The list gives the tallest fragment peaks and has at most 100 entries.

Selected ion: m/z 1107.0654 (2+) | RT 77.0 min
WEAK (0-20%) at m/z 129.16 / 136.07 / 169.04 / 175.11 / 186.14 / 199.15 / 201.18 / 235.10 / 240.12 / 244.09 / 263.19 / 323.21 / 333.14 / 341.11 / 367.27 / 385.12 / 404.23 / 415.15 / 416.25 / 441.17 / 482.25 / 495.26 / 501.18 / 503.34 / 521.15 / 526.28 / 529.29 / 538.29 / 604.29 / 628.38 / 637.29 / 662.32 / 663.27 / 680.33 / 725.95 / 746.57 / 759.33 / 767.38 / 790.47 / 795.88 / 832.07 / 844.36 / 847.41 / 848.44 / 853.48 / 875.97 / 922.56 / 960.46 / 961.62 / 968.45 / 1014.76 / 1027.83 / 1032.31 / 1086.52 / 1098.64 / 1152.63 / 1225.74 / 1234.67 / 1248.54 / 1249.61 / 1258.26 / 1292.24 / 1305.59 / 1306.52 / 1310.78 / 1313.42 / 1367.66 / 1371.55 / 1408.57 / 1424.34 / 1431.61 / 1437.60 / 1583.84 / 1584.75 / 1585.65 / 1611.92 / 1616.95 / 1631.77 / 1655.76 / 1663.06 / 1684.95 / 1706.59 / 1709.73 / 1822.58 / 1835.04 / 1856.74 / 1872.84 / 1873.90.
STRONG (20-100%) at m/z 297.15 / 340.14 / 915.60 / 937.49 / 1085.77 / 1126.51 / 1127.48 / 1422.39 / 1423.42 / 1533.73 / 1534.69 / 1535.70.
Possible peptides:
#1 AAPTPAK(+43.01)PMGPNDYMVIGLAR: fairly confident
Chemical formula: C97H157N27O28S2; Theoretical neutral mass: 2212.1133 Da; Precursor error: +1.3 ppm; Intensity explained: 23%; Neutral mass: 2212.116 Da; Stretches of unproven order: A1-P3, P5-K7, P8-M9, P11-D13, Y14-M15, G18-A20
Matched peaks: 136.07 = imm Y | 175.11 = y1 | 240.12 = b3 | 323.21 = b4-H2O | 416.25 = y4 | 529.29 = y5 | 628.38 = y6 | 662.32 = b7-H2O | 663.27 = b7-NH3 | 680.33 = b7 | 767.38 = y14++ | 922.56 = y8 | 1248.54 = y11 | 1305.59 = y12 | 1306.52 = y12 isotope | 1437.60 = b14-NH3 | 1533.73 = y14 | 1684.95 = b16 | 1872.84 = y17 | 1873.90 = y17 isotope

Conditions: The protease here was trypsin. Setup: Orbitrap Fusion, HCD. MS2 resolution: low (0.5 m/z tolerance).